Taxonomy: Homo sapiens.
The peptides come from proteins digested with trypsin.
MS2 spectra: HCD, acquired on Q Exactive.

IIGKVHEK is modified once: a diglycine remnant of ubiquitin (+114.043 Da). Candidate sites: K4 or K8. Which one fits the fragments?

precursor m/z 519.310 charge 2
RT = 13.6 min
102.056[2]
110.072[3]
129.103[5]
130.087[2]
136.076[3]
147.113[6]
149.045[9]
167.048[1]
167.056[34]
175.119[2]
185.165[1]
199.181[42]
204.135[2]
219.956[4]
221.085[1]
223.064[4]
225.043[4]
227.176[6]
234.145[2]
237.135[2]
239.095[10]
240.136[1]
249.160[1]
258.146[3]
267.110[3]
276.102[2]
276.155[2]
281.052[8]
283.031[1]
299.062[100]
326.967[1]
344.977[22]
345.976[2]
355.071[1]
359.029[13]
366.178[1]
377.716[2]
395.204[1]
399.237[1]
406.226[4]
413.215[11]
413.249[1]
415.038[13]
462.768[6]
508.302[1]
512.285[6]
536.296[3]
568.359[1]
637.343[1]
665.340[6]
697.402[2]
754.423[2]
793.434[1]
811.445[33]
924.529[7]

Judged by y1 at 147.113, y3 at 413.215 and y4 at 512.285, the fit is to K4 and not to K8. It is on K4, making the peptide IIGK[GG]VHEK.

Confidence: confident, 99%
Assignments:
immonium E 102.056
immonium H 110.072
y1-H2O 129.103
y1-NH3 130.087
y1 147.113
a2 199.181
b2 227.176
y2-H2O 258.146
y2 276.155
int(VHE) 366.178
y5^2 377.716
y3-H2O 395.204
int(GK[GG]V) 399.237
y6^2 406.226
y3 413.215
int(IGK[GG]) 413.249
y7^2 462.768
y4 512.285
int(GK[GG]VH) 536.296
y5 754.423
y6-H2O 793.434
y6 811.445
y7 924.529